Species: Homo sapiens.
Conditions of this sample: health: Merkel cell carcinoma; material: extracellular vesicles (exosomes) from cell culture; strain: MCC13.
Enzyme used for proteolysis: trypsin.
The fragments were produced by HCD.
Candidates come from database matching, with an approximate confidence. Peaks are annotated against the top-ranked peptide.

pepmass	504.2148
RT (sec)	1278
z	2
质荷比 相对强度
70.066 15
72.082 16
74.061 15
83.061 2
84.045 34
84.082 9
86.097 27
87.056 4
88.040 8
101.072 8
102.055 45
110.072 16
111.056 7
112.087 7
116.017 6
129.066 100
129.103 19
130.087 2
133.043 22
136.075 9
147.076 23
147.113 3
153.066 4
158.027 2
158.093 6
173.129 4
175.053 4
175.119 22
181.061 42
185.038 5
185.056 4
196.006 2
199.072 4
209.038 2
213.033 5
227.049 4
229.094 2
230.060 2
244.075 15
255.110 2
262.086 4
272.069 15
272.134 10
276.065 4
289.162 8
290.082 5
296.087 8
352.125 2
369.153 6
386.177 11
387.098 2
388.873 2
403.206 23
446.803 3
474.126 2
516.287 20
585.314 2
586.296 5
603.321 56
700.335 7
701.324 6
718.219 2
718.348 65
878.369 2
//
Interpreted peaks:
175.119 → y(1) +R
289.162 → y(2) +N
403.206 → y(3) +N
516.287 → y(4) +L
603.321 → y(5) +S
718.348 → y(6) +D
290.082 → b(2) +(ac)-SC(cam)
158.093 → y(1)-NH3
272.134 → y(2)-NH3
386.177 → y(3)-NH3
585.314 → y(5)-H2O
586.296 → y(5)-NH3
700.335 → y(6)-H2O
701.324 → y(6)-NH3
272.069 → b(2)-H2O
387.098 → b(3)-H2O
474.126 → b(4)-H2O
102.055 → a(1)
262.086 → a(2)
229.094 → int. NN
276.065 → int. C(cam)D
86.097 → imm. L/I
87.056 → imm. N
88.040 → imm. D
112.087 → imm. R-NH3
133.043 → imm. C(cam)
Sequence: (ac)-SC(cam)DSLNNR
Est. probability: 99%
Could also be: none
Calculated monoisotopic mass: 1006.4138 Da | Precursor mass error: +1.2 ppm | Protein's organism: Homo sapiens | Measured neutral mass: 1006.415 Da